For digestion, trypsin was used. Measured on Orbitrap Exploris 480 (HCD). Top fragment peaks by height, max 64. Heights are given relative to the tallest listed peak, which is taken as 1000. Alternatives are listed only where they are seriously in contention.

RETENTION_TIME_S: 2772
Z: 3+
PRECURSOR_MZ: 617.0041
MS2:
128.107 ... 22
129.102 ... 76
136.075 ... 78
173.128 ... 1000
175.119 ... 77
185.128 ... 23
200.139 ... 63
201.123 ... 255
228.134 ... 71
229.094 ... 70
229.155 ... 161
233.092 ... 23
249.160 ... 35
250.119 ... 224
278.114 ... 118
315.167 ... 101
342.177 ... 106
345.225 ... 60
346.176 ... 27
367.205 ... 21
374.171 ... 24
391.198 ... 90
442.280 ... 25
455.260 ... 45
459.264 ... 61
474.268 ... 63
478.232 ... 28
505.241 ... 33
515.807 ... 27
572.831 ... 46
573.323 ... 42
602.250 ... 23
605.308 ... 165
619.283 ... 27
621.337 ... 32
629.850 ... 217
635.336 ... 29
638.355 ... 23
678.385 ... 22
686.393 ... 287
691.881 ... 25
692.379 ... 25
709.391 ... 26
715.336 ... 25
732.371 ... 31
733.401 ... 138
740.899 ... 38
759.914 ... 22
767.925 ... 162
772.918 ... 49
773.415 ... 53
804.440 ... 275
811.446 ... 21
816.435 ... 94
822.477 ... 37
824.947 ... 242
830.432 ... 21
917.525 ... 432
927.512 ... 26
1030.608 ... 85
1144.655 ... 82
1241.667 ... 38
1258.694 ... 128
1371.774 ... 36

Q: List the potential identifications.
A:
#1 SLNYLNNILAKMEAVR - near certain, 99%

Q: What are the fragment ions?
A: 136.075 imm Y | 173.128 a2 | 175.119 y1 | 185.128 LA internal | 200.139 AK internal | 201.123 b2 | 228.134 LN internal | 229.094 NN internal | 250.119 NY-CO internal | 278.114 NY internal | 315.167 b3 | 342.177 LNN internal | 345.225 y3 | 367.205 y6++ | 391.198 LNY internal | 455.260 LNNI internal | 459.264 y8++ | 474.268 y4 | 478.232 b4 | 505.241 NYLN internal | 515.807 y9++ | 572.831 y10++ | 605.308 y5 | 621.337 y11-NH3++ | 629.850 y11++ | 686.393 y12++ | 733.401 y6 | 767.925 y13++ | 804.440 y7 | 816.435 y14-NH3++ | 824.947 y14++ | 917.525 y8 | 1030.608 y9 | 1144.655 y10 | 1241.667 y11-NH3 | 1258.694 y11 | 1371.774 y12

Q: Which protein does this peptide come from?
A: Branched-chain-amino-acid aminotransferase (ilvE, B2UQ25), residues 150 to 165.

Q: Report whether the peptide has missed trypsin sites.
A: 1 (after K11).

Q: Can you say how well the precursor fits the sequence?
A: The mass error is -1.2 ppm, as the calculated m/z is 617.0049.